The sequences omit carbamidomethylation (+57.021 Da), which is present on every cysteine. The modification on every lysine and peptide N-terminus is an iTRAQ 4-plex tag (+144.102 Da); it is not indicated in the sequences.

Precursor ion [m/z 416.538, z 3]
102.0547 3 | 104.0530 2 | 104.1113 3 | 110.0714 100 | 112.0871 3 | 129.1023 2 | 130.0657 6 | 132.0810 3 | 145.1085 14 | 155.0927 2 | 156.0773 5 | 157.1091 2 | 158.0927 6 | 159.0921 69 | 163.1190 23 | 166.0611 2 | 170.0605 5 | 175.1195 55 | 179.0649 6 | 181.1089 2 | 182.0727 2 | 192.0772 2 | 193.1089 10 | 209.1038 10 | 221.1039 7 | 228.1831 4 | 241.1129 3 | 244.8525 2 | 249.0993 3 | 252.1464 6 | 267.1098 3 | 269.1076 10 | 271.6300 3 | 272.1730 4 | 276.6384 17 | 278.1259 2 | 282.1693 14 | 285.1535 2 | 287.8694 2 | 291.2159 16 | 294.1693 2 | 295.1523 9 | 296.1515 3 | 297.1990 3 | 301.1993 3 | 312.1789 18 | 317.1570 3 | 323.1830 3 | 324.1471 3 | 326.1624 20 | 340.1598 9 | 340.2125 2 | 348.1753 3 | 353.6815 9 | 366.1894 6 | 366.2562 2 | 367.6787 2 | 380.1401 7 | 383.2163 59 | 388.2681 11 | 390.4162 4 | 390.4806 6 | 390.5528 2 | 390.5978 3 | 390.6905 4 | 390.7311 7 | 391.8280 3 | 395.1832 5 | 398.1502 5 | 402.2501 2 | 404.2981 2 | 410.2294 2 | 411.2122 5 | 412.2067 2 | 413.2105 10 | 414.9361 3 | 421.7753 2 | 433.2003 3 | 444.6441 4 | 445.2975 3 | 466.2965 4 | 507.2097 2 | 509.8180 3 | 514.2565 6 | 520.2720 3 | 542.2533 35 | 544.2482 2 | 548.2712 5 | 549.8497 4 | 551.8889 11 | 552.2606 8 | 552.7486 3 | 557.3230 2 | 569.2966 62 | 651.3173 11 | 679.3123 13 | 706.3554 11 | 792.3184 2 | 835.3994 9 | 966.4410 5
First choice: HMEHWAHR [near certain, 99%]
Chemical formula: C52[13C]3H78N19[15N]O12S; Calculated mass: 1246.5900 Da; Matched intensity: 68%; Backbone bonds with an ion: 7 of 7; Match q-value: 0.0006; Order taken from the database: none
Fragment assignments: 102.0547 -> imm E, 104.0530 -> imm M, 110.0714 -> imm H, 112.0871 -> imm R-NH3, 145.1085 -> intact tag, 157.1091 -> y1-H2O, 158.0927 -> y1-NH3, 159.0921 -> imm W, 175.1195 -> y1, 181.1089 -> int(AH-CO), 209.1038 -> int(AH), 249.0993 -> int(EH-H2O), 267.1098 -> int(EH), 271.6300 -> b3++, 276.6384 -> y4-NH3++, 282.1693 -> b1, 285.1535 -> y4++, 294.1693 -> y2-H2O, 295.1523 -> y2-NH3, 296.1515 -> int(HW-CO), 312.1789 -> y2, 324.1471 -> int(HW), 340.1598 -> b4++, 353.6815 -> y5++, 366.1894 -> y3-NH3, 380.1401 -> int(MEH-H2O), 383.2163 -> y3, 395.1832 -> int(HWA), 398.1502 -> int(MEH), 413.2105 -> b2, 433.2003 -> b5++, 514.2565 -> a3, 542.2533 -> b3, 569.2966 -> y4, 651.3173 -> a4, 679.3123 -> b4, 706.3554 -> y5, 835.3994 -> y6, 966.4410 -> y7

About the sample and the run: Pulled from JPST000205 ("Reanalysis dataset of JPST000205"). The sample was sourced from Homo sapiens. Recorded for this sample: strain: HCT116; material: cells; health: colorectal cancer; itraq mix: metastatic clone (116, 117) vs non-metastatic parent clone (114, 115). Proteins were cut into peptides with trypsin. The experiment used LTQ Orbitrap Velos as its mass spectrometer.